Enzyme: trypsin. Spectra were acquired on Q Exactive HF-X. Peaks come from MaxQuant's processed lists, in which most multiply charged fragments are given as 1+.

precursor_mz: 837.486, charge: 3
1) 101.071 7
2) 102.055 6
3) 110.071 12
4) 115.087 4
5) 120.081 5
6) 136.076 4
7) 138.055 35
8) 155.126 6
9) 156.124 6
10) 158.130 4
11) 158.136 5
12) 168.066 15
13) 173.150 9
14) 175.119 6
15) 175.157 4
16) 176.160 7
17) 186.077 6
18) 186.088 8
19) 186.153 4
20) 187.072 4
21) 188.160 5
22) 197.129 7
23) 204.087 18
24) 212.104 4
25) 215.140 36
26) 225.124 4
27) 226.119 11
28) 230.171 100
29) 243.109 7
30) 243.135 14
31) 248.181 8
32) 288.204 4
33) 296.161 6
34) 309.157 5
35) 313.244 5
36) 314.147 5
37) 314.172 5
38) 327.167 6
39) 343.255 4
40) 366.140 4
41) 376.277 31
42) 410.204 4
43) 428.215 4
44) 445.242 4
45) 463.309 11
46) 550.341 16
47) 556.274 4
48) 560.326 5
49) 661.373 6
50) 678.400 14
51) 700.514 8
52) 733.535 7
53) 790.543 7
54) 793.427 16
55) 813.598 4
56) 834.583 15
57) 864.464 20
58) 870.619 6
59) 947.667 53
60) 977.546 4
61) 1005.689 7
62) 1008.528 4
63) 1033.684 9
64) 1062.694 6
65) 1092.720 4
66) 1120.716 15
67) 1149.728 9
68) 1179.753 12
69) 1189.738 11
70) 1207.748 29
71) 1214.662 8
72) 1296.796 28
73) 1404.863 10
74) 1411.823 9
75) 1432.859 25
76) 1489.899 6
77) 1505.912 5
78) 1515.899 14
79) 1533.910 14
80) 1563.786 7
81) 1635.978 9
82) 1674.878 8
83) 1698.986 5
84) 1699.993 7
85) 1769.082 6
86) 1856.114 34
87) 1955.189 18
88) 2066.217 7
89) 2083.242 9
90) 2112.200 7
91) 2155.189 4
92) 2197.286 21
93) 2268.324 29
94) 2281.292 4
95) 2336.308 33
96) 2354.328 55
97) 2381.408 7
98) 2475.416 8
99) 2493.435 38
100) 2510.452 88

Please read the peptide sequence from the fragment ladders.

Precursor record: m/z 837.486 | charge 3+ | neutral mass 2509.436 Da.

y series, read from the C-terminus, beginning at water plus a proton (19.018):
y1 376.277: +357.259 = K(+229.16)
y2 733.535: +357.258 = K(+229.16)
y3 834.583: +101.048 = T
y4 947.667: +113.084 = L/I
y5 1062.694: +115.027 = D
y6 1149.728: +87.034 = S
y7 1296.796: +147.068 = F
y8 1411.823: +115.027 = D
y9 1769.082: +357.259 = K(+229.16)
y10 1856.114: +87.032 = S
y11 1955.189: +99.075 = V
y12 2083.242: +128.053 = Q
y13 2197.286: +114.044 = N
y14 2268.324: +71.038 = A
y15 2381.408: +113.084 = L/I
Last y ion to MH+: 129.04 = E

Starting from a proton (1.007), the b series reads from the N-terminus:
b2 243.135: +242.128 = possibly E + L/I
b3 314.172: +71.037 = A
b4 428.215: +114.043 = N
b5 556.274: +128.059 = Q
b(n) 1214.662: +658.388 = a gap, not read here
b(n) 1563.786: +349.124 = possibly W + Y

Record: peptide ELANQVSK[+229.1629]DFSDITK[+229.1629]K[+229.1629], matched; mass 2509.436 Da, calculated. Telling L from I takes more than these masses.

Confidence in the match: confident, 99%
Assignments: 101.071 immonium Q; 102.055 a1+; 120.081 immonium F; 215.140 a2+; 225.124 b2-H2O+; 230.171 intact tag; 243.135 b2+; 296.161 b3-H2O+; 314.147 internal ANQ; 314.172 b3+; 376.277 y1+; 410.204 b4-H2O+; 428.215 b4+; 556.274 b5+; 560.326 internal SK[+229.1629]D; 733.535 y2+; 834.583 y3+; 947.667 y4+; 1062.694 y5+; 1149.728 y6+; 1214.662 b9+; 1296.796 y7+; 1411.823 y8+; 1563.786 b12+; 1769.082 y9+; 1856.114 y10+; 1955.189 y11+; 2066.217 y12-NH3+; 2083.242 y12+; 2197.286 y13+; 2268.324 y14+; 2381.408 y15+; 2510.452 parent+